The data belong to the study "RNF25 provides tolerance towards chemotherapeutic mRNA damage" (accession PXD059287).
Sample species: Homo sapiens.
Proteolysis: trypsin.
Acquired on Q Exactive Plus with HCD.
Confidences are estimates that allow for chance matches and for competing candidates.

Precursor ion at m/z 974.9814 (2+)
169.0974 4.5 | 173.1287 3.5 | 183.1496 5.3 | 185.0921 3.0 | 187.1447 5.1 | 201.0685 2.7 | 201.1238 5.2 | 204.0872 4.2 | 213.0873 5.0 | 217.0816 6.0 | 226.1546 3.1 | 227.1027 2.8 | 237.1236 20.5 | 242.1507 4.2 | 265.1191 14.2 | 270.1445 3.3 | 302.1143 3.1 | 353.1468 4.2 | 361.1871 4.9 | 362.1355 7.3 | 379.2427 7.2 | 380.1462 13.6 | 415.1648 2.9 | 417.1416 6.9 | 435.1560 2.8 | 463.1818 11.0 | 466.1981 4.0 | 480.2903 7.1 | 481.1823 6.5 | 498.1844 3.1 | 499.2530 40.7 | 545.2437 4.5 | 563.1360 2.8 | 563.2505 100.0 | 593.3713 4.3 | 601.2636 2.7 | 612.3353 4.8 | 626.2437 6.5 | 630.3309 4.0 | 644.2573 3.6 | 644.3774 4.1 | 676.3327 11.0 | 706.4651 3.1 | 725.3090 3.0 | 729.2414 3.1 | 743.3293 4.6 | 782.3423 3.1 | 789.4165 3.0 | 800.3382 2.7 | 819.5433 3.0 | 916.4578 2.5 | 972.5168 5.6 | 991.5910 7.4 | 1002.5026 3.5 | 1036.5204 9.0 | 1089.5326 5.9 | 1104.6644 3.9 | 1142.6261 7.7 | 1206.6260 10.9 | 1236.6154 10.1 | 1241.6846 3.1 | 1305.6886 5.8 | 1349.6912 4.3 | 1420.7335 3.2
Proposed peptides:
1. TYDTYVGIGW[Trp->Kynurenin]LIPGM[Oxidation]DK [very likely]
Calculated mass: 1947.9288 Da
Precursor mass error: +10.0 ppm
Share of listed intensity explained: 67%
Bonds covered: 10 of 16
Taxon: Homo sapiens
Order not shown by the fragments: T1-Y2, T4-Y5, G9-W10, G14-K17
Peak annotations:
466.1981: y4
563.2505: y5
676.3327: y6
789.4165: y7
1036.5204: y9
1206.6260: y11
1305.6886: y12
265.1191: b2
380.1462: b3
644.2573: b5
743.3293: b6
800.3382: b7
499.2530: y5-64
545.2437: y5-18
612.3353: y6-64
972.5168: y9-64
1142.6261: y11-64
1241.6846: y12-64
362.1355: b3-18
463.1818: b4-18
626.2437: b5-18
725.3090: b6-18
782.3423: b7-18
237.1236: a2
217.0816: internal DT
361.1871: internal IGW[Trp->Kynurenin]
417.1416: internal PGM[Oxidation]D